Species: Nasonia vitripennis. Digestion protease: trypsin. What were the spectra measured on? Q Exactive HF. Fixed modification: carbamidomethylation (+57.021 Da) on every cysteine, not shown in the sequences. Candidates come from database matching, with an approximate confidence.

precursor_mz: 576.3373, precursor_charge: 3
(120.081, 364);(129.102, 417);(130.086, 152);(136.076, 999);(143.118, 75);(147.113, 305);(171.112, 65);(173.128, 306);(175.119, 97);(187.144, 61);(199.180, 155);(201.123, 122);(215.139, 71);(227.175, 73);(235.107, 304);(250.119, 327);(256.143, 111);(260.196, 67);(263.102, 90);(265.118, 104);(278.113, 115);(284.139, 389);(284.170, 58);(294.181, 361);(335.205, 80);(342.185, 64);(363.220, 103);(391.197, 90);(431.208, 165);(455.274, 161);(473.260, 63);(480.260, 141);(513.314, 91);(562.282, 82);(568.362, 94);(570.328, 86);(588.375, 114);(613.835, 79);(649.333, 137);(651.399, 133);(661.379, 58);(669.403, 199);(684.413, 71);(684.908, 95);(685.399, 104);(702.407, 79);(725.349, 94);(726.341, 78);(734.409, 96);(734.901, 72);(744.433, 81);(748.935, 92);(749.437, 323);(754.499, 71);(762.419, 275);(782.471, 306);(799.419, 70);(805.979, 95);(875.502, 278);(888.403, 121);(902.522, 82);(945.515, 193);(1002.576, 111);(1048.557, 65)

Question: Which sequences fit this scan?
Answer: RGQLLTLYGHSLQLK
Est. probability: 99%
Alternatives: none in contention

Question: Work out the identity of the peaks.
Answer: y1 = 147.113, y2 = 260.196, y5 = 588.375, y6++ = 363.220, y8 = 945.515, y8++ = 473.260, b3 = 342.185, b4 = 455.274, b5 = 568.362, b6 = 669.403, b6++ = 335.205, b9 = 1002.576, b10++ = 570.328, b11++ = 613.835, b13++ = 734.409, y1-H2O = 129.102, y1-NH3 = 130.086, y12-H2O++ = 684.413, y12-NH3++ = 684.908, y13-NH3++ = 748.935, b6-H2O = 651.399, b12-H2O++ = 661.379, immonium Y = 136.076
Likely interfering peptide: NYLLCTLQK/2 at m/z 576.81, with b2 = 278.113, b3 = 391.197, y5 = 649.333, y6 = 762.419, y7 = 875.502